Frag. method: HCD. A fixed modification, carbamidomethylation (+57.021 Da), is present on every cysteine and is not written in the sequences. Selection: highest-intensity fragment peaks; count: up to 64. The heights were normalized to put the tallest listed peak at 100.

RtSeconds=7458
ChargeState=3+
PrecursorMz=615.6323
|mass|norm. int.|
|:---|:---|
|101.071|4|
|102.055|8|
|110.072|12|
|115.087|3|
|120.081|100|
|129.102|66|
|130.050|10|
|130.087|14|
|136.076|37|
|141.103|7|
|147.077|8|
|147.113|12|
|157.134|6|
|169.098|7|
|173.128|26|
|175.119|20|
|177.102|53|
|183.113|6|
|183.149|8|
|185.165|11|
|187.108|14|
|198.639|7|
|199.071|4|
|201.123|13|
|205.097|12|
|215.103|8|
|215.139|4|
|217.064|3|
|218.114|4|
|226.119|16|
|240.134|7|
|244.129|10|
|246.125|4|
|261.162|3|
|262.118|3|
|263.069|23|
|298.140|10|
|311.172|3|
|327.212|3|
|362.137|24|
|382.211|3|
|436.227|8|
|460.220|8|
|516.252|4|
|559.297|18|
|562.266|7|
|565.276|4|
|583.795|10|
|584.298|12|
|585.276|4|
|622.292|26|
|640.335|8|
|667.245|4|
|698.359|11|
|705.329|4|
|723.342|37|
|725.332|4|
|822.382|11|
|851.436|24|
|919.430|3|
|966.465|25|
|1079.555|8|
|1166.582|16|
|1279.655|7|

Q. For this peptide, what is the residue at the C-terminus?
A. Arginine [R].

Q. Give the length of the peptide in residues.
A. The peptide has 16 residues.

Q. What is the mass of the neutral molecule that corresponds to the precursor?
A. Take the m/z, subtract 1.00728, multiply what remains by 3, and you get 1843.875 Da.

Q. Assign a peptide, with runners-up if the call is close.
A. GFM[+15.9949]DVISIDKTGENFR, 0.99

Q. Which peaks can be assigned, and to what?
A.
175.119: y1
436.227: y3
565.276: y4
622.292: y5
723.342: y6
851.436: y7
966.465: y8
1079.555: y9
1166.582: y10
583.795: y10²⁺
1279.655: y11
640.335: y11²⁺
205.097: b2
705.329: b13²⁺
177.102: a2
173.128: internal-IS-CO
183.113: internal-IS-H2O
187.108: internal-DV-CO
201.123: internal-IS
215.103: internal-DV
244.129: internal-DK
262.118: internal-NF
263.069: internal-M[+15.9949]D
362.137: internal-M[+15.9949]DV
102.055: E immonium
120.081: F immonium
584.298: y10²⁺+i

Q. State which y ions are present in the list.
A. y1, y3, y4, y5, y6, y7, y8, y9, y10 and y11.

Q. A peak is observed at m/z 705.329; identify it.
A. m/z 705.329 is identified as b13²⁺, representing the first 13 residues (GFMDVISIDKTGE), charge 2+.